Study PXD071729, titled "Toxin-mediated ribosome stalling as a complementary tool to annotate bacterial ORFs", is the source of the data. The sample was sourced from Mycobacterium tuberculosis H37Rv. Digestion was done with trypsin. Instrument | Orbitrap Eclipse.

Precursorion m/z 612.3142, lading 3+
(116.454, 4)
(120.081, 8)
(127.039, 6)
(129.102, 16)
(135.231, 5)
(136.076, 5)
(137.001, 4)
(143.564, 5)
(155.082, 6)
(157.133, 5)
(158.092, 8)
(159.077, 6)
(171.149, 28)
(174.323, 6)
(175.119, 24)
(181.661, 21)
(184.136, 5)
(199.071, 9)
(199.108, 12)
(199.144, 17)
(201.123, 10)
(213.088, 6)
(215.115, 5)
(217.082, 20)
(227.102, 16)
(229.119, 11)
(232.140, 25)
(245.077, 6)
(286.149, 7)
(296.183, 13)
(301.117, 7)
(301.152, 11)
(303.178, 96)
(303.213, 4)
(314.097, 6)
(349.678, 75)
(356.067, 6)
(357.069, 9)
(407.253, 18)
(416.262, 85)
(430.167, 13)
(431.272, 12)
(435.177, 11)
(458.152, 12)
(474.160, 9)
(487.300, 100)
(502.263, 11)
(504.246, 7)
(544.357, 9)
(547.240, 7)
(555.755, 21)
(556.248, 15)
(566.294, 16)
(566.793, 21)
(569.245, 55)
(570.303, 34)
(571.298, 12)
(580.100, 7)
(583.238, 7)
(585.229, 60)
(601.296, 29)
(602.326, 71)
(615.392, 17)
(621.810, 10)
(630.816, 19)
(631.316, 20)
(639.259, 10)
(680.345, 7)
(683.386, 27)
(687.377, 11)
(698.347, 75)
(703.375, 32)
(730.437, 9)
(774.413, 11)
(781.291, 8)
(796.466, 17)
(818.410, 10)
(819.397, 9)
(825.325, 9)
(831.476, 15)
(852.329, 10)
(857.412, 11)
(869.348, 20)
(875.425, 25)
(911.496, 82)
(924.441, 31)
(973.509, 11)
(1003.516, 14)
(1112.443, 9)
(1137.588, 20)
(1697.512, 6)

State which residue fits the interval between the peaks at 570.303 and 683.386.
A residue mass of 113.084, that of leucine or isoleucine (L/I), matches the observed gap of 113.083.

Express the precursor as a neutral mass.
1833.921 Da, which is the difference m/z − 1.00728 multiplied by 3.

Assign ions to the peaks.
y1 +R = 175.119 | y4 +EEA = 504.246 | y5 +P = 601.296 | y5^2 = 301.152 | y6 +P = 698.347 | y6^2 = 349.678 | y8 +PE = 924.441 | b5 = 570.303 | b6 +I = 683.386 | b7 +L = 796.466 | b8 +D = 911.496 | b10 +PE = 1137.588 | y1-17 = 158.092 | y6-18 = 680.345

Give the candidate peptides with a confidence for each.
RGQVEILDPEPPEEAR
Assignment confidence: very strong

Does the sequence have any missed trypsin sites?
1, after R1.

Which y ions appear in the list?
y1, y4, y5, y6 and y8.